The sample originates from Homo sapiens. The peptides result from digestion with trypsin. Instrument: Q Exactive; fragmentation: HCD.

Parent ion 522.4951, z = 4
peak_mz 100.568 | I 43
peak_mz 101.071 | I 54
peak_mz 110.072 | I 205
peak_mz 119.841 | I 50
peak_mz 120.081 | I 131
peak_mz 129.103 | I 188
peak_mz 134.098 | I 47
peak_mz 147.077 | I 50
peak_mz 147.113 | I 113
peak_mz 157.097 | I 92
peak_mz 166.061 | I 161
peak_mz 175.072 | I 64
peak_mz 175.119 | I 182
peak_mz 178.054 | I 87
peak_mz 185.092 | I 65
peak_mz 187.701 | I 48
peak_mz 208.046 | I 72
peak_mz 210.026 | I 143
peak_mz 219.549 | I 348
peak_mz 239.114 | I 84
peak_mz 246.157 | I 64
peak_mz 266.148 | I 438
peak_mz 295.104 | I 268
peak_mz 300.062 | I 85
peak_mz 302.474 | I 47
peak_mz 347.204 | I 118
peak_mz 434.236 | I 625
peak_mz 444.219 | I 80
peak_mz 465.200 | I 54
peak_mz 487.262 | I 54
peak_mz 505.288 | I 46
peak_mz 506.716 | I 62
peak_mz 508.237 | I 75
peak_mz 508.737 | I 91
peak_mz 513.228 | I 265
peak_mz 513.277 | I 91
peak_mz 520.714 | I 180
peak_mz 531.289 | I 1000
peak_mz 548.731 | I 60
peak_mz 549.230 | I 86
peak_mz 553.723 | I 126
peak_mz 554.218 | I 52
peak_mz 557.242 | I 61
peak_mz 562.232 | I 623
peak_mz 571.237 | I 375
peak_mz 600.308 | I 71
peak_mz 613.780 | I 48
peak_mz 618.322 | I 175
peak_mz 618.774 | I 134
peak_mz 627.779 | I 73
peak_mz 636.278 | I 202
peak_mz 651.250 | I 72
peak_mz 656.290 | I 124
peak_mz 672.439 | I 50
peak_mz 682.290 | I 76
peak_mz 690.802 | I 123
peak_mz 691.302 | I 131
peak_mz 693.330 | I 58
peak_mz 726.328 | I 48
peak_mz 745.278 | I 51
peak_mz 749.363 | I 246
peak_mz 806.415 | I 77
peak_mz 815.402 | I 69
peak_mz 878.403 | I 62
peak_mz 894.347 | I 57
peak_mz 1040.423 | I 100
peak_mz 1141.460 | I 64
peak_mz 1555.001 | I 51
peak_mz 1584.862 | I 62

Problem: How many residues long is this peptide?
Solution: 20 amino acid residues.

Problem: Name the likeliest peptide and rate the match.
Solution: SSSDHHFNQTIGSASPSTAR
Match probability: 0.99
Could also be: n/a

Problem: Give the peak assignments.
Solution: 175.119 -> y1 | 246.157 -> y2 | 347.204 -> y3 | 434.236 -> y4 | 531.289 -> y5 | 266.148 -> y5(2+) | 618.322 -> y6 | 175.072 -> b2 | 651.250 -> b6 | 1040.423 -> b9 | 520.714 -> b9(2+) | 1141.460 -> b10 | 571.237 -> b10(2+) | 627.779 -> b11(2+) | 656.290 -> b12(2+) | 513.277 -> y5-H2O | 600.308 -> y6-H2O | 815.402 -> y9-H2O | 894.347 -> b8-H2O | 562.232 -> b10-H2O(2+) | 618.774 -> b11-H2O(2+) | 690.802 -> b13-H2O(2+) | 147.077 -> a2 | 157.097 -> int SP-CO | 185.092 -> int SP | 101.071 -> Q immonium | 110.072 -> H immonium | 120.081 -> F immonium | 691.302 -> b13-H2O(2+)+i